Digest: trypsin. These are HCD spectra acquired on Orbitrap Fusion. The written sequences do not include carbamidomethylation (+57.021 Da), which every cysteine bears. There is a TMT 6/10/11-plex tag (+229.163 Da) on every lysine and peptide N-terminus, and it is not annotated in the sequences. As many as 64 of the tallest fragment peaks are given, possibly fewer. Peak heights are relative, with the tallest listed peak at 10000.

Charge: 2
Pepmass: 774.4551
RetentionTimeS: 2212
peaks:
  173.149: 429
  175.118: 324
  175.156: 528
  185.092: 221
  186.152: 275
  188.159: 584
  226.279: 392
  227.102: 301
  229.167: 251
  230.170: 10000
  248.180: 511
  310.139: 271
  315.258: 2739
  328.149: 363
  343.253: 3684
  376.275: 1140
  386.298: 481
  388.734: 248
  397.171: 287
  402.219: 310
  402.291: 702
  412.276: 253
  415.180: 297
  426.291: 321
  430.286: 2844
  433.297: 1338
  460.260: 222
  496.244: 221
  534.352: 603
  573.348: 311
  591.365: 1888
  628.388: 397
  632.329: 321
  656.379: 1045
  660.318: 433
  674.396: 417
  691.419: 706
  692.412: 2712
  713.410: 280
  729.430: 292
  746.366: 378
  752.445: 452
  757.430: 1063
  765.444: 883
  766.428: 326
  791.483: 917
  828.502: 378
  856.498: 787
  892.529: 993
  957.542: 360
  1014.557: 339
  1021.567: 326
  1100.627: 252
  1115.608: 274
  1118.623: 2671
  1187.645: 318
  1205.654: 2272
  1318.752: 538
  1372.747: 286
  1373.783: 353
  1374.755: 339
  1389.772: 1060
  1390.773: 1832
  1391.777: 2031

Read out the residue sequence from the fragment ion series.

The neutral mass of the precursor (m/z 774.4551, 2+) is 1546.896 Da.

y series | from C-terminus | start H2O + H+ (19.018):
y1 376.275: +357.257 = K(+229.16)
y2 433.297: +57.022 = G
y4 591.365: +158.068 = maybe A + S, or G + T; order not shown
y5 692.412: +101.047 = T
y6 791.483: +99.071 = V
y7 892.529: +101.046 = T
y8 1021.567: +129.038 = E
y9 1118.623: +97.056 = P
y10 1205.654: +87.031 = S
From the final y ion to the full peptide (MH+): 342.25 = L/I with the terminal +229.16

In the b series, reading runs from the N-terminus and begins at a proton (1.007):
b1 343.253: +342.246 = L/I with the terminal +229.16
b2 430.286: +87.033 = S
b4 656.379: +226.093 = maybe E + P; order not shown
b5 757.430: +101.051 = T
b6 856.498: +99.068 = V
b7 957.542: +101.044 = T
b8 1014.557: +57.015 = G
b9 1115.608: +101.051 = T
From the final b ion to the full peptide (MH+, water subtracted): 414.28 = maybe G + K(+229.16); order not shown

Result: ISPETVTGTGK, 1546.897 Da (calculated). These steps cannot tell L from I.

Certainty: 0.99
Fragment matches: 230.170 whole tag | 343.253 b1 | 430.286 b2 | 315.258 a1 | 692.412 y5 | 1118.623 y9 | 1205.654 y10 | 591.365 y4 | 433.297 y2 | 376.275 y1 | 757.430 b5 | 656.379 b4 | 892.529 y7 | 791.483 y6 | 765.444 parent-H2O^2+ | 856.498 b6 | 402.291 a2 | 674.396 y5-H2O | 628.388 a4 | 828.502 a6 | 328.149 PET internal | 957.542 b7 | 1014.557 b8 | 1021.567 y8 | 1187.645 y10-H2O | 227.102 PE internal | 415.180 SPET internal | 729.430 a5 | 1115.608 b9 | 310.139 PET-H2O internal | 412.276 b2-H2O | 185.092 SP internal